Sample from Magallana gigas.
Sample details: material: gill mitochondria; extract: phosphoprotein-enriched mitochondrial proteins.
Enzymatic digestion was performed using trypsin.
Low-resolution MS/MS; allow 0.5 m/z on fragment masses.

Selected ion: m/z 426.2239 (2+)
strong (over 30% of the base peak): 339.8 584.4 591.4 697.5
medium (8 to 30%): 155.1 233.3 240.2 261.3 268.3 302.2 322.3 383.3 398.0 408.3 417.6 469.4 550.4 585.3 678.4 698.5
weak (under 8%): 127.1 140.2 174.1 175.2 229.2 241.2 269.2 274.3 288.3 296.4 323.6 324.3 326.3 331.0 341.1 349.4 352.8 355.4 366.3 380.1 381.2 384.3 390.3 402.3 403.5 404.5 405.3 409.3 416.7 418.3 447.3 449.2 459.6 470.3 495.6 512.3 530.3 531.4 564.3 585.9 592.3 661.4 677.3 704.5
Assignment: GPIDFFR
Chance of being right: 0.99
Modifications: none | Monoisotopic mass: 850.4337 Da | Mass error: -0.6 ppm | Bond coverage: 6 of 6 | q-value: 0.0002 | Observed mass: 850.433 Da | Residues the ladder does not order: none
Peak annotations:
127.1: a2
155.1: b2
175.2: y1
240.2: a3
268.3: b3
322.3: y2
349.4: y5^2
355.4: a4
383.3: b4
384.3: b4 iso1
398.0: y6^2
417.6: precursor-H2O^2
469.4: y3
470.3: y3 iso1
530.3: b5
531.4: b5 iso1
584.4: y4
585.3: y4 iso1
677.3: b6
697.5: y5
698.5: y5 iso1